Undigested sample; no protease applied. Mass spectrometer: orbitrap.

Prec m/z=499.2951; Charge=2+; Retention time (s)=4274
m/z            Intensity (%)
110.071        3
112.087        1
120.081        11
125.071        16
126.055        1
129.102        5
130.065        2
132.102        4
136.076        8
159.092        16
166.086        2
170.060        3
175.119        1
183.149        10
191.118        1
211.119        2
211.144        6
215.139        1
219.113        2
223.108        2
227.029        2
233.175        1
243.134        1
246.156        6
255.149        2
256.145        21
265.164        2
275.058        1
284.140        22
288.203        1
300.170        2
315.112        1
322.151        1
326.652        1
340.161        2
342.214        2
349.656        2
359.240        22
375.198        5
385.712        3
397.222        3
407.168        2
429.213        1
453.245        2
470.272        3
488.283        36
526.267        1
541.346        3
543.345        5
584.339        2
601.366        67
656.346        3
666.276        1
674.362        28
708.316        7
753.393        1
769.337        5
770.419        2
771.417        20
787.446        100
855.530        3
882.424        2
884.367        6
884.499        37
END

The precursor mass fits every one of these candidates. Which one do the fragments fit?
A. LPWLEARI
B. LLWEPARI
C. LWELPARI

The peptide is LPWLEARI (A).

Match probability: 99%
Fragment ions: immonium R-NH3 at 112.09 | y(1)+ at 132.10 | immonium W at 159.09 | a(2)+ at 183.15 | b(2)+ at 211.14 | int. LE-CO at 215.14 | int. LE at 243.13 | int. PW-CO at 256.15 | int. PW at 284.14 | y(2)+ at 288.20 | int. WL at 300.17 | y(3)-NH3+ at 342.21 | y(3)+ at 359.24 | y(6)-NH3++ at 385.71 | b(3)+ at 397.22 | int. WLE at 429.21 | y(4)-H2O+ at 470.27 | y(4)+ at 488.28 | int. PWLE at 526.27 | y(5)-NH3+ at 584.34 | y(5)+ at 601.37 | y(6)-NH3+ at 770.42 | y(6)+ at 787.45 | y(7)+ at 884.50